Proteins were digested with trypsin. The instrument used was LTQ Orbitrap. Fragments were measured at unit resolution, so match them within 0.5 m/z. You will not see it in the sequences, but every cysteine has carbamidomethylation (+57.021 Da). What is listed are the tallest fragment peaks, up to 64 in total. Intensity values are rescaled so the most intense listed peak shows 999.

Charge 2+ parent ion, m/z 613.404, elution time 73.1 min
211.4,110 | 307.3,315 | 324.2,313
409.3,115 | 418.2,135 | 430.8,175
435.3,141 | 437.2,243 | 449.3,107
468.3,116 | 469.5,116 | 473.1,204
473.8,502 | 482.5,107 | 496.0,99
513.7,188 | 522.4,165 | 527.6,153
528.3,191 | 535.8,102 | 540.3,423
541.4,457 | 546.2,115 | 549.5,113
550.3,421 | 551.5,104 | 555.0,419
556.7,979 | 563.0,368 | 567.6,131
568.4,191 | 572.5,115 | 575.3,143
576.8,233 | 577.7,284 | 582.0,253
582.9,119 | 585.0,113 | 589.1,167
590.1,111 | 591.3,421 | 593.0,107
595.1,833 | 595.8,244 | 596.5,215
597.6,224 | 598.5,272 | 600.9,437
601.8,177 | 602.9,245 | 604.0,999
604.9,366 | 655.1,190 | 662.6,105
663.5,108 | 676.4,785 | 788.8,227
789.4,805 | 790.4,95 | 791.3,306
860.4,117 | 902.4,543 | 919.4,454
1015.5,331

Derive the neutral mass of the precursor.
Neutral mass = 2 × (m/z − 1.00728) = 1224.793 Da.

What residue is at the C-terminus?
Lysine (K)

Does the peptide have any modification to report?
Yes: a heavy SILAC label on K11.

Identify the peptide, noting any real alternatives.
IPILLIQQPGK[Label:13C(6)] (confident, 99%)

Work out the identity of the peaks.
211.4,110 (unassigned) | 307.3,315 (y3) | 324.2,313 (b3)
409.3,115 (unassigned) | 418.2,135 (unassigned) | 430.8,175 (unassigned)
435.3,141 (y4) | 437.2,243 (b4) | 449.3,107 (unassigned)
468.3,116 (unassigned) | 469.5,116 (unassigned) | 473.1,204 (unassigned)
473.8,502 (unassigned) | 482.5,107 (unassigned) | 496.0,99 (unassigned)
513.7,188 (unassigned) | 522.4,165 (unassigned) | 527.6,153 (unassigned)
528.3,191 (unassigned) | 535.8,102 (unassigned) | 540.3,423 (unassigned)
541.4,457 (unassigned) | 546.2,115 (y5-NH3) | 549.5,113 (unassigned)
550.3,421 (b5) | 551.5,104 (unassigned) | 555.0,419 (unassigned)
556.7,979 (y10²⁺) | 563.0,368 (y5) | 567.6,131 (unassigned)
568.4,191 (unassigned) | 572.5,115 (unassigned) | 575.3,143 (unassigned)
576.8,233 (unassigned) | 577.7,284 (unassigned) | 582.0,253 (unassigned)
582.9,119 (unassigned) | 585.0,113 (unassigned) | 589.1,167 (unassigned)
590.1,111 (unassigned) | 591.3,421 (unassigned) | 593.0,107 (unassigned)
595.1,833 (unassigned) | 595.8,244 (unassigned) | 596.5,215 (unassigned)
597.6,224 (unassigned) | 598.5,272 (unassigned) | 600.9,437 (unassigned)
601.8,177 (unassigned) | 602.9,245 (unassigned) | 604.0,999 (p-H2O²⁺)
604.9,366 (unassigned) | 655.1,190 (unassigned) | 662.6,105 (unassigned)
663.5,108 (b6) | 676.4,785 (y6) | 788.8,227 (unassigned)
789.4,805 (y7) | 790.4,95 (y7 13C) | 791.3,306 (b7)
860.4,117 (unassigned) | 902.4,543 (y8) | 919.4,454 (b8)
1015.5,331 (y9)

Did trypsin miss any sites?
Missed sites: 0.

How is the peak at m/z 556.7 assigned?
At m/z 556.7 the ion is y10²⁺, which denotes the last 10 residues (PILLIQQPGK), charge 2+.

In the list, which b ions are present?
b3, b4, b5, b6, b7 and b8.

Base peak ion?
Ion p-H2O²⁺ is the peak at m/z 604.0: the whole peptide after loss of water.